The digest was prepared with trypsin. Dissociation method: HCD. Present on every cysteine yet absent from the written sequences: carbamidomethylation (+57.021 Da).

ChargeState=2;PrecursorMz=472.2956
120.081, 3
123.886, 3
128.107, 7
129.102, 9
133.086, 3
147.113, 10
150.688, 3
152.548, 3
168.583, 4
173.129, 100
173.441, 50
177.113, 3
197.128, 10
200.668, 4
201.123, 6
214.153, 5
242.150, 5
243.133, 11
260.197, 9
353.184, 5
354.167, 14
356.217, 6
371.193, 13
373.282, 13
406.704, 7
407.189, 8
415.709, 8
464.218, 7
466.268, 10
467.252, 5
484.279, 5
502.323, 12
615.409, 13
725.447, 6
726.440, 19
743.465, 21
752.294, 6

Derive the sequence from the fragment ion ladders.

The precursor, m/z 472.2956 with charge state 2+, has neutral mass 942.577 Da.

y ladder, starting at 19.018 for water plus a proton, read from the C-terminus:
y1 147.113: +128.095 = K
y2 260.197: +113.084 = L/I
y3 373.282: +113.085 = L/I
y4 502.323: +129.041 = E
y5 615.409: +113.086 = L/I
y6 743.465: +128.056 = Q
Mass difference, last y ion to MH+: 200.12 = a gap, perhaps L/I + S, or T + V

Putting the steps together: <gap 200.12>QLELLK. This is not a full sequence. L = Leu or Ile.

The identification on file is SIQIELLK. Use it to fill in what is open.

Gap 200.12 -> SI (200.116)
Total: 942.575 Da calculated, 942.577 Da from the precursor.

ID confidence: 99%
Fragment matches: 129.102 y1-H2O | 147.113 y1 | 173.129 a2 | 201.123 b2 | 214.153 int IQ-CO | 242.150 int IQ | 243.133 int IE | 260.197 y2 | 353.184 int QIE-H2O | 356.217 int IEL | 371.193 int QIE | 373.282 y3 | 484.279 int IQIE | 502.323 y4 | 615.409 y5 | 726.440 y6-NH3 | 743.465 y6